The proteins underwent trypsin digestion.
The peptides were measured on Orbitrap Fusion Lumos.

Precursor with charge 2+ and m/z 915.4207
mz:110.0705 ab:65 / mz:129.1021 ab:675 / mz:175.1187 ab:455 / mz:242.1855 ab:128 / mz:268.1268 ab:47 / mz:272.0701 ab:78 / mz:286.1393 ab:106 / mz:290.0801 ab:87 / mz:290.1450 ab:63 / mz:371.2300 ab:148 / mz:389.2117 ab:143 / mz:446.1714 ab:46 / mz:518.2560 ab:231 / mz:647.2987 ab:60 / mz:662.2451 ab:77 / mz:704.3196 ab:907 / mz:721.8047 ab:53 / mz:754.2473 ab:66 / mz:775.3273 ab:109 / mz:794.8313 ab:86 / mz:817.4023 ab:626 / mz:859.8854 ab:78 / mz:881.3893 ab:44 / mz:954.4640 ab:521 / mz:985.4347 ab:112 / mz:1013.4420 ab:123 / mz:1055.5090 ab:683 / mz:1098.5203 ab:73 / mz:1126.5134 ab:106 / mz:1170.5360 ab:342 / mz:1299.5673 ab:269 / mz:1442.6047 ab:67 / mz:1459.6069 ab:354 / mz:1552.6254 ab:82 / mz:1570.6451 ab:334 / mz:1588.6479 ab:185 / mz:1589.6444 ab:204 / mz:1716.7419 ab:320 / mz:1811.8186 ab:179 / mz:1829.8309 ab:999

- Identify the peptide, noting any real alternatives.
  LKEC[+57.0215]EDTHLGEEVDR, 0.99

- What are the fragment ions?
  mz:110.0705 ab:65 imm H / mz:129.1021 ab:675 none / mz:175.1187 ab:455 y1 / mz:242.1855 ab:128 b2 / mz:268.1268 ab:47 none / mz:272.0701 ab:78 int EC[+57.0215]-18 / mz:286.1393 ab:106 none / mz:290.0801 ab:87 int EC[+57.0215] / mz:290.1450 ab:63 y2 / mz:371.2300 ab:148 b3 / mz:389.2117 ab:143 y3 / mz:446.1714 ab:46 none / mz:518.2560 ab:231 y4 / mz:647.2987 ab:60 y5 / mz:662.2451 ab:77 none / mz:704.3196 ab:907 y6 / mz:721.8047 ab:53 none / mz:754.2473 ab:66 none / mz:775.3273 ab:109 b6 / mz:794.8313 ab:86 y13(2+) / mz:817.4023 ab:626 y7 / mz:859.8854 ab:78 none / mz:881.3893 ab:44 none / mz:954.4640 ab:521 y8 / mz:985.4347 ab:112 a8 / mz:1013.4420 ab:123 b8 / mz:1055.5090 ab:683 y9 / mz:1098.5203 ab:73 a9 / mz:1126.5134 ab:106 b9 / mz:1170.5360 ab:342 y10 / mz:1299.5673 ab:269 y11 / mz:1442.6047 ab:67 none / mz:1459.6069 ab:354 y12 / mz:1552.6254 ab:82 none / mz:1570.6451 ab:334 y13-18 / mz:1588.6479 ab:185 y13 / mz:1589.6444 ab:204 y13 M+1 / mz:1716.7419 ab:320 y14 / mz:1811.8186 ab:179 none / mz:1829.8309 ab:999 precursor

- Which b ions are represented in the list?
  b2, b3, b6, b8 and b9.